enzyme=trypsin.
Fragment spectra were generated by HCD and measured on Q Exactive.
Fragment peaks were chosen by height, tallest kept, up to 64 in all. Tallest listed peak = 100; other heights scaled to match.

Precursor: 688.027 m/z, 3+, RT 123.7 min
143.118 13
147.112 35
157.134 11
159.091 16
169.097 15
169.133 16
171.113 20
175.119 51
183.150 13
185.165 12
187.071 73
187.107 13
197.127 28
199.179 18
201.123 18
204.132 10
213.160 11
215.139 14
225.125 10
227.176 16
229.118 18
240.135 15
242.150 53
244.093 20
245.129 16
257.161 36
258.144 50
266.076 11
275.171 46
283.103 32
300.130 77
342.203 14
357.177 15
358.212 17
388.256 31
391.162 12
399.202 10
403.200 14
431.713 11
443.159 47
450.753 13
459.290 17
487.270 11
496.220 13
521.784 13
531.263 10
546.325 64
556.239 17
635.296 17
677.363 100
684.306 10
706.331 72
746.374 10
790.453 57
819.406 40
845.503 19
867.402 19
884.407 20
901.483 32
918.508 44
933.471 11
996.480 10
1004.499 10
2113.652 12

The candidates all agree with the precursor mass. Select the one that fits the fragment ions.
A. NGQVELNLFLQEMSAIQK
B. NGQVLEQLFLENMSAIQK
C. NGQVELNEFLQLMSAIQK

C fits best.

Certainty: 99%
Marked peaks: y6 = 677.363, b3 = 300.130, y5 = 546.325, y7 = 790.453, y2-NH3 = 258.144, y2 = 275.171, y8 = 918.508, y2-H2O = 257.161, y1 = 147.112, b3-NH3 = 283.103, y8-NH3 = 901.483, y3 = 388.256, b8 = 884.407, y4 = 459.290, internal QVE = 357.177, internal VEL = 342.203, internal LMSA = 403.200, y8-H2O++ = 450.753, internal NEF = 391.162, b4 = 399.202